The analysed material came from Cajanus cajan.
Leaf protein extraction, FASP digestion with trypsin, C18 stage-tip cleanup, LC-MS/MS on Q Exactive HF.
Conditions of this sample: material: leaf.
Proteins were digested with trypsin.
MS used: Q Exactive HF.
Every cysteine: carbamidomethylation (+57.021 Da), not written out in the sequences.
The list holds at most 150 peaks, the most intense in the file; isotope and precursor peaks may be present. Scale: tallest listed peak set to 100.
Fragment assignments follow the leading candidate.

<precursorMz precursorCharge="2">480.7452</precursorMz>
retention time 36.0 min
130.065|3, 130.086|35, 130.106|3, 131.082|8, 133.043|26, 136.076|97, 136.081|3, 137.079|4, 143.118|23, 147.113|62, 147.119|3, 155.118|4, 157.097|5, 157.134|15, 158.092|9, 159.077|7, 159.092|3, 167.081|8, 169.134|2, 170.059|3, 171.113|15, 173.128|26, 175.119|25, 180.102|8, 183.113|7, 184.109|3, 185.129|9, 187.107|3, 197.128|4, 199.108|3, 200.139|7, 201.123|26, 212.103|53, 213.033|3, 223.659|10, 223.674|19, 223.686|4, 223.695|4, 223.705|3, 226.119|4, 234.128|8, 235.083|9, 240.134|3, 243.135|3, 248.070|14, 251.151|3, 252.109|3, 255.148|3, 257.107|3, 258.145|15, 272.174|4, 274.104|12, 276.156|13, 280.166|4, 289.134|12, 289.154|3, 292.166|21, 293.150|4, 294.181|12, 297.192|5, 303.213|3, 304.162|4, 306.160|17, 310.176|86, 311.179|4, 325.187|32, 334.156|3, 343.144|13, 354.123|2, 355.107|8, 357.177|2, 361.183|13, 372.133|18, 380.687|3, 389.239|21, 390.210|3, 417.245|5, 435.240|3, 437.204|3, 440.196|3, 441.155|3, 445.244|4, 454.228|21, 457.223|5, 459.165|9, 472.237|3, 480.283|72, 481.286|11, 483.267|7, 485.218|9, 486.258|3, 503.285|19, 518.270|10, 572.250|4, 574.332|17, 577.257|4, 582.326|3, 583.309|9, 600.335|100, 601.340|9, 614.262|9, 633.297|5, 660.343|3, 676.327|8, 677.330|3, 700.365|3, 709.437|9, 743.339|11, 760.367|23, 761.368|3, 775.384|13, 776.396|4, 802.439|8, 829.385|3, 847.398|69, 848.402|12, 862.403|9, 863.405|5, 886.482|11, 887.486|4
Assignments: 147.113 -> y1 | 276.156 -> y2 | 389.239 -> y3 | 503.285 -> y4 | 600.335 -> y5 | 760.367 -> y6 | 380.687 -> y6++ | 847.398 -> y7 | 201.123 -> b2 | 572.250 -> b5 | 130.086 -> y1-NH3 | 258.145 -> y2-H2O | 486.258 -> y4-NH3 | 582.326 -> y5-H2O | 583.309 -> y5-NH3 | 743.339 -> y6-NH3 | 829.385 -> y7-H2O | 183.113 -> b2-H2O | 343.144 -> b3-H2O | 440.196 -> b4-H2O | 173.128 -> a2 | 325.187 -> int(PNI) | 357.177 -> int(NIE) | 372.133 -> int(CPN) | 454.228 -> int(PNIE) | 459.165 -> int(SCPN) | 485.218 -> int(CPNI) | 133.043 -> imm C(cam) | 601.340 -> y5 13C | 761.368 -> y6 13C | 848.402 -> y7 13C
Top hit: ISCPNIEK, almost certain, 99%
Modifications: only the fixed ones
Molecular formula: C40H69N11O14S
Backbone bonds with an ion: 7 of 7
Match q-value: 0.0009
Protein's organism: Cajanus cajan
Measured neutral mass: 959.476 Da